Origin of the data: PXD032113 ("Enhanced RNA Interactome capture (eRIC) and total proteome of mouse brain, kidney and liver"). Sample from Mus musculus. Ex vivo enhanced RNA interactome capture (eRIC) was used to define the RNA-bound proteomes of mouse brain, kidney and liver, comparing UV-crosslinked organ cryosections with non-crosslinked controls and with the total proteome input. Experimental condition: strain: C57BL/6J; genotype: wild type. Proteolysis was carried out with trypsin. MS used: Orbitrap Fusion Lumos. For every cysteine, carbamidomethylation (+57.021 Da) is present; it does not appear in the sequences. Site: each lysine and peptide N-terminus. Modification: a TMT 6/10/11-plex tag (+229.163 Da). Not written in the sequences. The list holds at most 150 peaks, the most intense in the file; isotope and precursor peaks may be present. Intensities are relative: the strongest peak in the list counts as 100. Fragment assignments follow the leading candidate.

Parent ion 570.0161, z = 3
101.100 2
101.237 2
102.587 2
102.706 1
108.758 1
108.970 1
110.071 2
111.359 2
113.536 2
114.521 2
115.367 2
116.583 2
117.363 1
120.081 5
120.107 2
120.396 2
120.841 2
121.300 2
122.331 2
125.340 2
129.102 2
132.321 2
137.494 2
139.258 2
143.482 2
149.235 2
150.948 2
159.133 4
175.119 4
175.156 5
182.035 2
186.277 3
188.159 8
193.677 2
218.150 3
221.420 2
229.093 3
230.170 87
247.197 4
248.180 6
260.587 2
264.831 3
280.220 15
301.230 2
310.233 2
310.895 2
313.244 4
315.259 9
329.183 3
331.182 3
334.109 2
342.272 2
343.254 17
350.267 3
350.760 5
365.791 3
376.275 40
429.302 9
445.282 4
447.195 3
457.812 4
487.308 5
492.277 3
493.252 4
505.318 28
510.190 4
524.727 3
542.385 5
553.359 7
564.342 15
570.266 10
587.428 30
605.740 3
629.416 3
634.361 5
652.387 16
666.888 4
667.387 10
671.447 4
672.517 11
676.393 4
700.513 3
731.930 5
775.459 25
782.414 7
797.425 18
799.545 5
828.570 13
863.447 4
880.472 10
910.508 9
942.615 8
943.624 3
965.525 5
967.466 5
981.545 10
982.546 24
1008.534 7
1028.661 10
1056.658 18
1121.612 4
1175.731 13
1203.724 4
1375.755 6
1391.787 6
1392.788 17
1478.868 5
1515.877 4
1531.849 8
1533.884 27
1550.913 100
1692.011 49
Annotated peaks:
120.081  imm(F)
230.170  tag ion
350.760  b2^2
376.275  y1
487.308  y2-18
505.318  y2
564.342  precursor-17^3
587.428  b1
652.387  y3
666.888  b7^2
672.517  a2
700.513  b2
828.570  b3
863.447  y5-17
880.472  y5
942.615  b4
943.624  b4 M+1
1008.534  y6
1028.661  a5
1056.658  b5
1121.612  y7
1175.731  a6
1203.724  b6
Matches:
1. KIQNNFEK (confidence 0.99)
PTMs: only the fixed ones
Molecular formula: C69[13C]12H133N16[15N]3O20
Calculated monoisotopic mass: 1707.0288 Da
Error: -1.4 ppm
Intensity explained: 37%
Bond coverage: 7 of 7
Protein match: Glycogen debranching enzyme (Agl, F8VPN4)
Residues: 1330-1337
Protein's organism: Mus musculus
Precursor neutral mass: 1707.026 Da
Stretches of unproven order: none